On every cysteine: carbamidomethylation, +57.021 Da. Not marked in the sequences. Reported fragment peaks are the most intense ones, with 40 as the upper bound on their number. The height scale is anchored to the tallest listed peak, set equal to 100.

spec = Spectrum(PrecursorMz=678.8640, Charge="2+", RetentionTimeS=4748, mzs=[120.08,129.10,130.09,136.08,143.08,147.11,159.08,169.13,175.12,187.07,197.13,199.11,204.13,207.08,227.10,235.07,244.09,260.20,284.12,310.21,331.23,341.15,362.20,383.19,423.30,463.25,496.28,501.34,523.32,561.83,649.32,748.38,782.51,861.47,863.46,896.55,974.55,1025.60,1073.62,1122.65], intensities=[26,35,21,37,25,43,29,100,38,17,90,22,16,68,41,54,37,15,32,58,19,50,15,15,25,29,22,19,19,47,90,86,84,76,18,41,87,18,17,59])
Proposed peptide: M(ox)SPENPALAVAIK, probability 99%
Elemental formula: C59H101N15O19S
Precursor error: +1.1 ppm
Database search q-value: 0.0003
Protein: Focal adhesion kinase 1 (PTK2, Q05397)
Location: 442-454
Species: Homo sapiens
Peptide ends: one end was not made by the enzyme
Stretches of unproven order: M1-S2, P6-L8, A9-V10
Ions assigned: 147.11 [y1], 260.20 [y2], 331.23 [y3], 501.34 [y5], 782.51 [y8], 896.55 [y9], 1025.60 [y10], 1122.65 [y11], 561.83 [y11^2], 235.07 [b2], 129.10 [y1-H2O], 130.09 [y1-NH3], 207.08 [a2], 341.15 [PEN internal], 523.32 [PALAVA internal]

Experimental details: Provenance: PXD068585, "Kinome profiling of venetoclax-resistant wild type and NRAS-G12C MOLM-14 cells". The sample material stems from Homo sapiens. Conditions of this sample: strain: MOLM-14; material: cells; genotype: NRAS G12C; extract: multiplexed kinase inhibitor bead enrichment. Digestion protease: trypsin. The instrument was Q Exactive HF, and the fragmentation method was HCD.